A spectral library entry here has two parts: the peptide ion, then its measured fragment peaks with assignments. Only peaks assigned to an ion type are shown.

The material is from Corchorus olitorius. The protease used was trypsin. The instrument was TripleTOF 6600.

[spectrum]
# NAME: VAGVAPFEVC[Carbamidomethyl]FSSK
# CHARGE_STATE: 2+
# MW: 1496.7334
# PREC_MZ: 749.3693
mass | Intensity | assignment
228.127 | 469 | b3
327.201 | 16 | b4
550.772 | 10 | y9^2+
628.282 | 15 | y5
727.357 | 17 | y6
856.403 | 14 | y7
1100.488 | 1000 | y9
1171.536 | 169 | y10
1327.634 | 10 | y12
Chance of being right: 99%

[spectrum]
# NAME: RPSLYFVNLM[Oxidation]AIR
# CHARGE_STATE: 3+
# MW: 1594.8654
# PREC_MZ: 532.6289
mass | Intensity | assignment
359.235 | 15 | y3
442.267 | 28 | y4-CH4SO
454.262 | 46 | b4
506.273 | 77 | y4
617.332 | 1000 | b5
619.375 | 26 | y5
669.400 | 213 | y6-CH4SO
733.398 | 379 | y6
736.419 | 71 | a6
764.402 | 978 | b6
768.471 | 14 | y7-CH4SO
835.483 | 30 | a7
863.474 | 16 | b7
977.522 | 33 | b8
Chance of being right: 99%